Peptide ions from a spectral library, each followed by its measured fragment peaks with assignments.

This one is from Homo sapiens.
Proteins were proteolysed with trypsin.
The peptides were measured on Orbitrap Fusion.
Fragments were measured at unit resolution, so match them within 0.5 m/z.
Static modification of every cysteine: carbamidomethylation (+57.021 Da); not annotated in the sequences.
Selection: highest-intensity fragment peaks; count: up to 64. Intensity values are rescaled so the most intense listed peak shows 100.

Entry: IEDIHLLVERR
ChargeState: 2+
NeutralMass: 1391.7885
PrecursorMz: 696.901
#,M/Z,height,assignment
1,129.1,63,
2,134.1,26,
3,136.2,77,
4,159.1,28,
5,173.3,29,
6,175.1,74,y1
7,195.1,27,
8,203.2,40,
9,210.1,31,
10,211.0,28,
11,239.3,22,
12,241.2,23,
13,249.1,28,
14,260.1,24,
15,275.6,24,
16,285.2,31,
17,290.1,23,
18,331.2,33,y2
19,339.2,23,
20,352.6,29,
21,365.0,41,
22,375.1,23,
23,385.4,27,
24,394.5,30,
25,401.8,30,
26,440.1,22,
27,460.3,35,y3
28,462.1,61,y7++
29,484.3,48,
30,486.3,36,
31,487.2,28,
32,500.4,30,
33,501.3,23,
34,518.4,100,y8++
35,520.1,24,
36,542.0,34,
37,550.4,23,
38,552.0,43,
39,558.3,25,
40,575.8,54,y9++
41,595.7,39,
42,608.5,46,b5
43,644.2,32,
44,660.6,30,
45,672.3,43,y5
46,674.6,41,
47,684.3,27,
48,688.0,28,p-H2O++
49,688.9,34,
50,691.2,25,
51,739.3,37,
52,742.5,40,
53,743.5,31,
54,776.2,27,
55,777.5,26,
56,785.6,34,y6
57,791.6,23,
58,824.6,35,
59,834.5,23,b7
60,841.5,25,
61,849.1,25,
62,928.1,23,
63,1078.0,29,
64,1115.4,36,
Confidence: 0.99

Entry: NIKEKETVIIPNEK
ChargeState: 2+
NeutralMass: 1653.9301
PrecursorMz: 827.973
#,M/Z,height,assignment
1,126.2,15,
2,129.1,23,
3,133.2,16,
4,136.2,49,
5,138.1,15,
6,147.2,28,y1
7,168.3,12,
8,200.2,15,a2
9,204.1,15,
10,210.9,14,
11,227.9,10,
12,234.1,26,
13,249.3,100,
14,274.2,10,
15,276.3,19,y2
16,277.2,42,
17,290.2,17,
18,303.9,10,
19,321.2,58,
20,338.2,8,b3-H2O
21,341.0,9,
22,355.5,8,
23,359.2,8,
24,404.3,9,
25,437.2,22,
26,471.2,11,
27,477.6,8,
28,486.8,14,
29,487.5,57,y4
30,517.9,8,
31,521.2,15,
32,522.2,10,
33,556.4,8,
34,570.3,16,
35,575.2,8,
36,576.0,11,
37,584.4,53,
38,590.5,11,
39,600.6,11,y5
40,613.7,14,b5
41,620.5,13,
42,636.1,22,
43,641.2,20,
44,700.5,8,
45,703.5,14,
46,713.5,13,y6
47,714.7,14,
48,716.4,12,
49,722.5,22,
50,732.2,12,
51,778.4,10,
52,819.1,17,p-H2O++
53,820.2,10,
54,843.5,10,b7
55,878.4,41,
56,886.3,11,
57,955.4,9,
58,987.6,18,
59,994.8,8,
60,1007.6,21,
61,1150.6,12,
62,1167.6,49,
63,1168.6,37,
64,1169.7,23,
Confidence: 0.99